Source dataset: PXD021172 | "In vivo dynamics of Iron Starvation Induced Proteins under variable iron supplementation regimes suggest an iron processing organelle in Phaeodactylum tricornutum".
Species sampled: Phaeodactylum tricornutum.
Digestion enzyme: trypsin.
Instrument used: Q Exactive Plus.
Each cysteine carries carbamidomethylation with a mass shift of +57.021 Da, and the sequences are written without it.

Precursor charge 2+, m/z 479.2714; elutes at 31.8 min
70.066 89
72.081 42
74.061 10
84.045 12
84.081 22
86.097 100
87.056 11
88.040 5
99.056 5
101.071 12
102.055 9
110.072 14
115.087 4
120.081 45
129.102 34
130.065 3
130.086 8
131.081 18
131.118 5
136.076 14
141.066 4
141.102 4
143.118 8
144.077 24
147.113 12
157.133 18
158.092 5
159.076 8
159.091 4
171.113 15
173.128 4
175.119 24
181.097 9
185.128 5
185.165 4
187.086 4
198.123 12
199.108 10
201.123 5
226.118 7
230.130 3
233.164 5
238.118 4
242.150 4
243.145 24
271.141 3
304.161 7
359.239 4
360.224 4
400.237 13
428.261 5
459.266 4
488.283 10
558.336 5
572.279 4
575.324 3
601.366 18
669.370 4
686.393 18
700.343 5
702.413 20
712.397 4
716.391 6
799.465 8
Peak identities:
175.119	y(1)
359.239	y(3)
488.283	y(4)
601.366	y(5)
702.413	y(6)
799.465	y(7)
400.237	y(7) 2+
159.076	b(2)
158.092	y(1)-NH3
141.066	b(2)-H2O
238.118	b(3)-H2O
131.081	a(2)
70.066	imm P
74.061	imm T
84.045	imm E-H2O
86.097	imm L/I
102.055	imm E
Possible identities:
* SAPTIEALR [very high, 99%]
PTMs: none; Elemental formula: C41H72N12O14; Error: -0.9 ppm; Share of listed intensity explained: 43%; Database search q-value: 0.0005; Protein: Uncharacterized protein (PTTT1_LOCUS12057, A0A8J9SHS6); Position in protein: 325-333; Order taken from the database: S1-A2, A7-L8